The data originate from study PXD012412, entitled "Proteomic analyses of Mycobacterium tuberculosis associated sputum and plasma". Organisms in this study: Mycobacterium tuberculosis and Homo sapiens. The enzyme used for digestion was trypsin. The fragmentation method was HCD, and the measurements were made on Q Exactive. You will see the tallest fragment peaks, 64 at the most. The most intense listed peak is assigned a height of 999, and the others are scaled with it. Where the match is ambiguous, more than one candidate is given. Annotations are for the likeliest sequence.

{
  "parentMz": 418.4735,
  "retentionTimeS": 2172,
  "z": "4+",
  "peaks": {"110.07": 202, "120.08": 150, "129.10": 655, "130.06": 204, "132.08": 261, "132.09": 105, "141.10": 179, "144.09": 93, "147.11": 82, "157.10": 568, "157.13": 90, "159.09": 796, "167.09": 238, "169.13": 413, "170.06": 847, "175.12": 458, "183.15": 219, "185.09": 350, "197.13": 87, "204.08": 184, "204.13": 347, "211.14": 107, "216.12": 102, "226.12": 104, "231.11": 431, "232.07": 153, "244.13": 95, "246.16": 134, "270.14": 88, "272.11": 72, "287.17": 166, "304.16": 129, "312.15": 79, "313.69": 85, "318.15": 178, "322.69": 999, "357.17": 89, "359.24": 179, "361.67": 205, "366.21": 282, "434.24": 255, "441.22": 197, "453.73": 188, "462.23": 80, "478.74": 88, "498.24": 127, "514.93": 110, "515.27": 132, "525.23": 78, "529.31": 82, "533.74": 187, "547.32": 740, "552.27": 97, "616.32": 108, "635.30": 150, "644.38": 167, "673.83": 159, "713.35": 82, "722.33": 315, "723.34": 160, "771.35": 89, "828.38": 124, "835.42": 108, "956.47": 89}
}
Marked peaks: 175.12 -> y1 +R, 246.16 -> y2 +A, 359.24 -> y3 +L, 713.35 -> y5 +C(+57.02)H(+57.02), 828.38 -> y6 +D, 956.47 -> y7 +K, 478.74 -> y7 2+, 552.27 -> y8 2+ +F, 616.32 -> y9 2+ +K, 673.83 -> y10 2+ +D, 514.93 -> y12 3+ +PV, 110.07 -> immonium H, 120.08 -> immonium F, 515.27 -> y12 3+ M+1
Assignment: KPVDKFKDC(+57.02)H(+57.02)LAR, 0.40